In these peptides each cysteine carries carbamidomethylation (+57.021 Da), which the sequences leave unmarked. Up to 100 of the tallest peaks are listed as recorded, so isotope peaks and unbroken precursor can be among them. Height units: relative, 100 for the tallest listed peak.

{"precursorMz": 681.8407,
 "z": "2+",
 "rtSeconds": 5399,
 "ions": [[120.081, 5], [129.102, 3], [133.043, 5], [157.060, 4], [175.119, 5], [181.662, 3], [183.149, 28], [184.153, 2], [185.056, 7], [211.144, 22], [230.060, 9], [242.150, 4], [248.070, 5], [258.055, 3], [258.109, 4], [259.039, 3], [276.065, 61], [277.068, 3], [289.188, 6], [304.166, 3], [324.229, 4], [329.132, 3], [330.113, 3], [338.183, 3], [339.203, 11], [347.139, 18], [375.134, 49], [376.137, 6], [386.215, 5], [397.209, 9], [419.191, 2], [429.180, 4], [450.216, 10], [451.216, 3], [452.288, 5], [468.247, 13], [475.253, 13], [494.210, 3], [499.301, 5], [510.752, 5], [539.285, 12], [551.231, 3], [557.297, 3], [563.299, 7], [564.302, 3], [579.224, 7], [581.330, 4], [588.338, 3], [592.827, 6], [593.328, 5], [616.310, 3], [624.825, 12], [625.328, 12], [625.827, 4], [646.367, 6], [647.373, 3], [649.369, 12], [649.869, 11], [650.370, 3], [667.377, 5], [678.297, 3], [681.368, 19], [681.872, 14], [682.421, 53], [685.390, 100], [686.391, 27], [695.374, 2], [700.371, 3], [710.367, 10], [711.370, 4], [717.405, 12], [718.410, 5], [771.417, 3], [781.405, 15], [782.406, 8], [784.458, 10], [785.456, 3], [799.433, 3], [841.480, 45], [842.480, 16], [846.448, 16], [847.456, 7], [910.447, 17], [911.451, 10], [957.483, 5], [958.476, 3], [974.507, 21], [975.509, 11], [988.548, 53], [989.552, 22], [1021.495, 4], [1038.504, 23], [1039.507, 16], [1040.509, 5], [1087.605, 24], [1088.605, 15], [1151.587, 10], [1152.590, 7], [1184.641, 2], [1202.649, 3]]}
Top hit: CDVFGVPLGEAAK
Probability: 0.99
Competing matches: n/a
Chemical formula: C60H95N15O19S
Monoisotopic mass: 1361.6649 Da
Error: +1.4 ppm
Backbone bonds with an ion: 9 of 12
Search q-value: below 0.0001
Measured neutral mass: 1361.667 Da
Peak annotations: 289.188: y3; 475.253: y5; 588.338: y6; 685.390: y7; 784.458: y8; 841.480: y9; 988.548: y10; 1202.649: y12; 276.065: b2; 375.134: b3; 579.224: b5; 678.297: b6; 129.102: y1-H2O; 667.377: y7-H2O; 1184.641: y12-H2O; 258.055: b2-H2O; 133.043: a1; 248.070: a2; 347.139: a3; 551.231: a5; 183.149: internal PL-CO; 211.144: internal PL; 258.109: internal GEA; 304.166: internal VFG; 397.209: internal PLGE; 419.191: internal DVFG; 468.247: internal PLGEA; 539.285: internal PLGEAA; 120.081: immonium F; 184.153: internal PL-CO 13C; 277.068: b2 13C; 376.137: b3 13C; 686.391: y7 13C; 785.456: y8 13C; 842.480: y9 13C; 989.552: y10 13C

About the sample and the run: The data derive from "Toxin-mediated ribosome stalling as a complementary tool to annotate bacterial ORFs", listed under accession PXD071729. Sampled organism(s): Mycobacterium tuberculosis H37Rv. Protease for the digest: trypsin. What were the spectra measured on? Orbitrap Eclipse.